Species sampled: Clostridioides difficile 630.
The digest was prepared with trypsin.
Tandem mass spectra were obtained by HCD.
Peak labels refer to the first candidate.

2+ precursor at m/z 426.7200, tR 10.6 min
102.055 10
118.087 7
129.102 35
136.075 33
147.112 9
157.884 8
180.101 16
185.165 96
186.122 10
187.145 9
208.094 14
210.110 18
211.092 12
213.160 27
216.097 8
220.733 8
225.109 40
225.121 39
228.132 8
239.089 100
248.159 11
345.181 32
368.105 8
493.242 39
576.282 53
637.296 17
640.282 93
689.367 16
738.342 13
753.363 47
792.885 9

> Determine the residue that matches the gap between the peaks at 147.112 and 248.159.
Peak-to-peak difference 101.047; matches threonine (T), residue mass 101.048.

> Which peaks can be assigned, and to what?
y1 +K 147.112
y2 +T 248.159
y4 +MN 493.242
y5 +M(ox) 640.282
y6 +L 753.363
b2 +VL 213.160
y1-H2O 129.102
y3-NH3 345.181
y5-CH4SO 576.282
y6-CH4SO 689.367
a2 185.165
NT internal 216.097

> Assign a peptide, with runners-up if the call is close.
VLM(ox)MNTK (probable)

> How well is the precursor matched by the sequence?
The computed m/z is 426.7195; the error is therefore +1.1 ppm.

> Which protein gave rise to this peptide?
Cell shape-determining protein MreB (mreB2, Q18B05), residues 346 to 352.